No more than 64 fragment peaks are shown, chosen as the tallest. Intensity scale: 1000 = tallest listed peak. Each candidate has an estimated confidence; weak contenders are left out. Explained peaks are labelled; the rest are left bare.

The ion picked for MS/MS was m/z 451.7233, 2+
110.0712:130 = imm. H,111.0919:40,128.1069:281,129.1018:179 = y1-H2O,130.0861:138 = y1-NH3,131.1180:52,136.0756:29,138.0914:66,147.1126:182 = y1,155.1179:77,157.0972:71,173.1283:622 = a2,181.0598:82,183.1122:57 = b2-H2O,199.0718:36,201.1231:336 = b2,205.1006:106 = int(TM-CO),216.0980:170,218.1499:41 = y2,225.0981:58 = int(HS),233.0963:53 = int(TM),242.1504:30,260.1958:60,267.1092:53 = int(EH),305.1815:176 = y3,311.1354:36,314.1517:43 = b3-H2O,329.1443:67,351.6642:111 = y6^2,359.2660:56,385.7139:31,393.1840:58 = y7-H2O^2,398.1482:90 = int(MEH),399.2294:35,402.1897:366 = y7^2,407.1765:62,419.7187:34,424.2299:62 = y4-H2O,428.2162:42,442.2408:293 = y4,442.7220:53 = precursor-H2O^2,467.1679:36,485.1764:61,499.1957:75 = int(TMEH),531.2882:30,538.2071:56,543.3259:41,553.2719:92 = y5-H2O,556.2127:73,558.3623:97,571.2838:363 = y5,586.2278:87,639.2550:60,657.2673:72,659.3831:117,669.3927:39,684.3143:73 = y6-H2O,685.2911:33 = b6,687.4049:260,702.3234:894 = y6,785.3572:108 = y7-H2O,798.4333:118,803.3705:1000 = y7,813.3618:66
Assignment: VTMEHSAK - firm, 99%
PTMs: none | Precursor error: -0.8 ppm | Matched intensity: 69% | Bonds covered: 7 of 7 | Observed mass: 901.432 Da | Order not fixed by the main ion series: none

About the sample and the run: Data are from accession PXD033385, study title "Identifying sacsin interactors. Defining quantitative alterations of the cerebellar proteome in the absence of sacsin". The study covers Homo sapiens and Mus musculus. Experimental condition: strain: C57BL/6; material: cerebellum; genotype: Sacs knockout; extract: whole tissue lysate (8 M urea); method: Orbitrap Exploris 480. The protease used was trypsin. Fragmentation method: HCD.